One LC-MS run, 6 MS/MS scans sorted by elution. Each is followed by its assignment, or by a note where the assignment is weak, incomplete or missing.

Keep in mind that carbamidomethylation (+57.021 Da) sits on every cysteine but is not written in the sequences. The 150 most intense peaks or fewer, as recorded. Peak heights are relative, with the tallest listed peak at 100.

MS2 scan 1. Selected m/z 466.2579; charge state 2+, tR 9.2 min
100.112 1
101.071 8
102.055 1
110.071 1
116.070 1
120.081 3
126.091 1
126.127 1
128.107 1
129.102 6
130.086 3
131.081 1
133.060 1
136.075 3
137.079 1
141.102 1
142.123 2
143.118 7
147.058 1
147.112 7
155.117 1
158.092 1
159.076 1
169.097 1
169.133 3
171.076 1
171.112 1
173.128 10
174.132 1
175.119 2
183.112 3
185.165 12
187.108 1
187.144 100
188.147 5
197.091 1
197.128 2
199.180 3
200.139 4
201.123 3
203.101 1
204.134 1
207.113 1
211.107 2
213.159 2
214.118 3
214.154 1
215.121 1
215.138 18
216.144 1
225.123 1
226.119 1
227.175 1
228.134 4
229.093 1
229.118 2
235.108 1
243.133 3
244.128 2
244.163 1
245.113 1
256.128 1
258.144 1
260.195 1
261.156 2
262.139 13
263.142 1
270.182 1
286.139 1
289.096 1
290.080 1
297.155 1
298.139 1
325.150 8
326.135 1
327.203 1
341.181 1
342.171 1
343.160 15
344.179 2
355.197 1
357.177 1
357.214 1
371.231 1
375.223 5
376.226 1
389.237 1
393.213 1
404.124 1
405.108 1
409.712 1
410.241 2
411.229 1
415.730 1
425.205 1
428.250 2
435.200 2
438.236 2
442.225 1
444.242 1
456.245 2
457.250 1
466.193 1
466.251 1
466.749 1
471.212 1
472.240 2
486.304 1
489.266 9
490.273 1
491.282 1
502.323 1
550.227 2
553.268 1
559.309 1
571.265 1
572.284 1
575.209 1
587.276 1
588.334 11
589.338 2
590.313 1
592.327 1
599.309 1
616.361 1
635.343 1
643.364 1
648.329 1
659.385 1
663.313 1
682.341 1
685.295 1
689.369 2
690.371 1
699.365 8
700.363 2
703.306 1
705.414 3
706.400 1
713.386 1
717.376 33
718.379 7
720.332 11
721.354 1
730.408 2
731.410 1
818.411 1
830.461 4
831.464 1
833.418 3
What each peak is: y1 +K (147.112), y2 +D (262.139), y3 +I (375.223), y4 +N (489.266), y5 +V (588.334), y6 +E (717.376), y7 +L (830.461), y7²⁺ (415.730), b2 +TL (215.138), b3 +E (344.179), y1-H2O (129.102), y1-NH3 (130.086), y2-H2O (244.128), y2-NH3 (245.113), y3-H2O (357.214), y4-NH3 (472.240), y6-H2O (699.365), b2-H2O (197.128), a2 (187.144), NI-CO internal (200.139), EV-CO internal (201.123), EV-H2O internal (211.107), VN internal (214.118), LE-H2O internal (225.123), NI internal (228.134), EV internal (229.118), LE internal (243.133), EVN-H2O internal (325.150), VNI internal (327.203), EVN internal (343.160), VNID internal (442.225), LEVN internal (456.245), immonium E (102.055), a2 iso1 (188.147), VN internal iso1 (215.121), b2 iso1 (216.144), y2 iso1 (263.142), y3 iso1 (376.226), LEVN internal iso1 (457.250), y4 iso1 (490.273), y5 iso1 (589.338), y6-H2O iso1 (700.363), y6 iso1 (718.379), y7 iso1 (831.464)
Candidates:
1. TLEVNIDK (prob. 0.99)
Intensity explained: 67%
Measured neutral mass: 930.501 Da
Order taken from the database: none

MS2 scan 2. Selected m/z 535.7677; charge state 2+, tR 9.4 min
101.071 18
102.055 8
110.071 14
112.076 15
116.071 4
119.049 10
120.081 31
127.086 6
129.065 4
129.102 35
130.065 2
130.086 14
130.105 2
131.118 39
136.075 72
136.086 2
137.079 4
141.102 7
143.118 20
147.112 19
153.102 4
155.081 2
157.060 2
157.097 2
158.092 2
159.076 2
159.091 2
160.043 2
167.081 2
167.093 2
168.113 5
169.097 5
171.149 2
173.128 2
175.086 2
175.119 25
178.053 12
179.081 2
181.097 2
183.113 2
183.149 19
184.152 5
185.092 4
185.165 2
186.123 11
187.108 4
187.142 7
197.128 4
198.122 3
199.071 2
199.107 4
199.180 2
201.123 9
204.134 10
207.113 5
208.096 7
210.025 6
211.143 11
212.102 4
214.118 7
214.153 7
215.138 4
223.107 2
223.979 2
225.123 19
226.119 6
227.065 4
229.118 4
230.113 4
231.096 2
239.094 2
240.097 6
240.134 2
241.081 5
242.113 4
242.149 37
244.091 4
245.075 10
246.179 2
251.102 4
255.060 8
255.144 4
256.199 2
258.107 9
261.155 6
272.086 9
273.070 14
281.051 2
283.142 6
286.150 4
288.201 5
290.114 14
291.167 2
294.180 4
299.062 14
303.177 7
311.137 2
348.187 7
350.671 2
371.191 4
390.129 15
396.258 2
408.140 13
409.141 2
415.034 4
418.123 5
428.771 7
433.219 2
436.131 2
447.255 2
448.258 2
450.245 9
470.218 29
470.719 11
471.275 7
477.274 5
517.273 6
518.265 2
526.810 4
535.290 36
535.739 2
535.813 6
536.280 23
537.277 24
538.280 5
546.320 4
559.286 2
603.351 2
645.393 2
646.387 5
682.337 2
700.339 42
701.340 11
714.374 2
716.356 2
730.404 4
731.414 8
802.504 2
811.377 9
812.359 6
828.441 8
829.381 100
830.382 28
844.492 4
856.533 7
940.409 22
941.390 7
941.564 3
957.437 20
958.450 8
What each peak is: y1 +R (175.119), y2 +Q (303.177), y3 +F (450.245), y5 +YS (700.339), y5²⁺ (350.671), y6 +E (829.381), y7 +Q (957.437), b2 +IQ (242.149), b3 +E (371.191), y1-NH3 (158.092), y2-NH3 (286.150), y3-NH3 (433.219), y6-H2O (811.377), y6-NH3 (812.359), y7-NH3 (940.409), y7-H2O²⁺ (470.218), b2-NH3 (225.123), a2 (214.153), YS-CO internal (223.107), QE-CO internal (230.113), QE-H2O internal (240.097), YS internal (251.102), QE internal (258.107), immonium Q (101.071), immonium E (102.055), immonium F (120.081), immonium Y (136.075), immonium Y iso1 (137.079), y7-H2O²⁺ iso1 (470.719), y5 iso1 (701.340), y6 iso1 (830.382)
Candidates:
1. IQEYSFQR (prob. 0.90)
Intensity explained: 42%
Measured neutral mass: 1069.521 Da
Order taken from the database: Y4-S5

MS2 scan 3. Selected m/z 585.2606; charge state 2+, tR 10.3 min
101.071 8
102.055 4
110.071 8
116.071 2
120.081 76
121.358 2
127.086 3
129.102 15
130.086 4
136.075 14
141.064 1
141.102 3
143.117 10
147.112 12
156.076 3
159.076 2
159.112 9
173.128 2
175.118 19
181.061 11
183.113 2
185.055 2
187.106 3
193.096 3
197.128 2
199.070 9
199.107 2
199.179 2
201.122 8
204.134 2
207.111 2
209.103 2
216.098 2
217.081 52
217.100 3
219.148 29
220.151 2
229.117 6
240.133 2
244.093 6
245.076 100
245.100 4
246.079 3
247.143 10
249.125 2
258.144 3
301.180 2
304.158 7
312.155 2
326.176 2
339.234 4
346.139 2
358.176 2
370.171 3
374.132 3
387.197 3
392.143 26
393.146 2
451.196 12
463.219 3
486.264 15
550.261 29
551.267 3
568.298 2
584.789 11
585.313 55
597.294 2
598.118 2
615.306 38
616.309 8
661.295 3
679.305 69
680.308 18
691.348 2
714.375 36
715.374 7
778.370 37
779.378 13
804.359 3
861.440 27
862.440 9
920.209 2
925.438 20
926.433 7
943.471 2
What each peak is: y1 +R (175.118), y2 +E (304.158), y3 +M[+15.9949] (451.196), y4 +V (550.261), y5 +E (679.305), y6 +V (778.370), y7 +F (925.438), y7²⁺ (463.219), b2 +DE (245.076), b3 +F (392.143), y3-CH4SO (387.197), y4-CH4SO (486.264), y5-CH4SO (615.306), y5-H2O (661.295), y6-CH4SO (714.375), y7-CH4SO (861.440), b3-H2O (374.132), a2 (217.081), VE-CO internal (201.122), FV-CO internal (219.148), VE internal (229.117), FV internal (247.143), immonium E (102.055), immonium F (120.081), FV-CO internal iso1 (220.151), b2 iso1 (246.079), b3 iso1 (393.146), y4 iso1 (551.267), y5-CH4SO iso1 (616.309), y5 iso1 (680.308), y6-CH4SO iso1 (715.374), y6 iso1 (779.378), y7-CH4SO iso1 (862.440), y7 iso1 (926.433)
Candidates:
1. DEFVEVM[+15.9949]ER (prob. 0.99)
Intensity explained: 73%
Measured neutral mass: 1168.507 Da
Order taken from the database: D1-E2

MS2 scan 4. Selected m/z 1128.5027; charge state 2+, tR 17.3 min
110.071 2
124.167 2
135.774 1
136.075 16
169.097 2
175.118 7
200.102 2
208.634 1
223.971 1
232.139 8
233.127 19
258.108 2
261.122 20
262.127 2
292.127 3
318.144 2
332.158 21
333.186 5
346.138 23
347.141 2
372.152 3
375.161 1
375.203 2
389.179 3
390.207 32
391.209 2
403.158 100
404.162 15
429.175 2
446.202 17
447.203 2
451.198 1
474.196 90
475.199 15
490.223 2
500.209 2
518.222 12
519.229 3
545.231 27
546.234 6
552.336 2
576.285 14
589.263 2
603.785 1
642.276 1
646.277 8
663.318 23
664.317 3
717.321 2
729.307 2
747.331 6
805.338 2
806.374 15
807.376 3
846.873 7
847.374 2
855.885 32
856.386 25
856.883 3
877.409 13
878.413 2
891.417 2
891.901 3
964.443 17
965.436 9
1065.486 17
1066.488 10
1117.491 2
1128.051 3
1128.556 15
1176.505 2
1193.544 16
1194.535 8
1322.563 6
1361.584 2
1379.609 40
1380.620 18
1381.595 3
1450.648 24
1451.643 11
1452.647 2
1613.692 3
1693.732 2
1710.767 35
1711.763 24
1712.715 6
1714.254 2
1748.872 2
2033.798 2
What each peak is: none
Candidates: no peptide assigned
Measured neutral mass: 2254.991 Da

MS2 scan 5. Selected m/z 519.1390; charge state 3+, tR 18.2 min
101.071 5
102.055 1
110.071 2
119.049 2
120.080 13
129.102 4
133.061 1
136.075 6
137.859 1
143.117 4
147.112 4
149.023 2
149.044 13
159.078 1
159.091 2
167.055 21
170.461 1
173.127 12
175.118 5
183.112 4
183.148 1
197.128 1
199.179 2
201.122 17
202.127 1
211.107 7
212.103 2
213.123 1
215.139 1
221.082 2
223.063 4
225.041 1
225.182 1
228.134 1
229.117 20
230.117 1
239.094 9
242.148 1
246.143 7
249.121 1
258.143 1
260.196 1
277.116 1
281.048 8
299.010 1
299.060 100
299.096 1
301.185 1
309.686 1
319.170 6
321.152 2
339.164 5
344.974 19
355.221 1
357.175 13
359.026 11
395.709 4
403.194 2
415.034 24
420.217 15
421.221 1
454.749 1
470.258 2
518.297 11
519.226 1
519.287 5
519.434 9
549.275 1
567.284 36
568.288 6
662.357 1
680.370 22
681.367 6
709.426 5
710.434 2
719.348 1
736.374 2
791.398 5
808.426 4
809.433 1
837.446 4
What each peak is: none
Candidates: none found
Measured neutral mass: 1554.395 Da

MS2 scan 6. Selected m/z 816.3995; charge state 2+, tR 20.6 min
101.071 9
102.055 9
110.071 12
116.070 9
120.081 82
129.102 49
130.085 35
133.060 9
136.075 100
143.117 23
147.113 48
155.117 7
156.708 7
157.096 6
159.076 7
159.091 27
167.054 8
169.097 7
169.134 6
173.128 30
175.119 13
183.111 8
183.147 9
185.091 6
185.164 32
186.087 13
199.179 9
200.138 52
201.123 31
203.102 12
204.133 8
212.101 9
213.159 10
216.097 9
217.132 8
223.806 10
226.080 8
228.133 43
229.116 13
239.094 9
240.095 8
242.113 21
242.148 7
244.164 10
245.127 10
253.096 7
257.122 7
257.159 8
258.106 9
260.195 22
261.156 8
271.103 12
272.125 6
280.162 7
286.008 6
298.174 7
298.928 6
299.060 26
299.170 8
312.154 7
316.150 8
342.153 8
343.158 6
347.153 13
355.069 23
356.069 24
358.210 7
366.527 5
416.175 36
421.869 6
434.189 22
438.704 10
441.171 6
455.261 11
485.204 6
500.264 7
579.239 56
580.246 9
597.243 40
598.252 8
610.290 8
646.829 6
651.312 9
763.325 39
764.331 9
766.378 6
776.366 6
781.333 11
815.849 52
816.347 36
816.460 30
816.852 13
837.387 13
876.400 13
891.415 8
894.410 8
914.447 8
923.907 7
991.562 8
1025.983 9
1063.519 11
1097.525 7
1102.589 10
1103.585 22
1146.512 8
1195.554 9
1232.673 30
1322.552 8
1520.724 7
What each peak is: none
Candidates: no peptide assigned
Measured neutral mass: 1630.784 Da

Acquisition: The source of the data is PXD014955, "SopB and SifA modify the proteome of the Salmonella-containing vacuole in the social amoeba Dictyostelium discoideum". The study covers Dictyostelium discoideum and Salmonella enterica subsp. enterica serovar Typhimurium str. 14028S. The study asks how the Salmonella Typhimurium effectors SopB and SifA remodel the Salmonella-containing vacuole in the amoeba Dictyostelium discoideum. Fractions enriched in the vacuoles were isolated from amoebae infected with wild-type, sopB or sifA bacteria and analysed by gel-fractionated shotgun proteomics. Sample conditions: fraction: gel slice 6. Protease for the digest: trypsin. These are HCD spectra acquired on Q Exactive.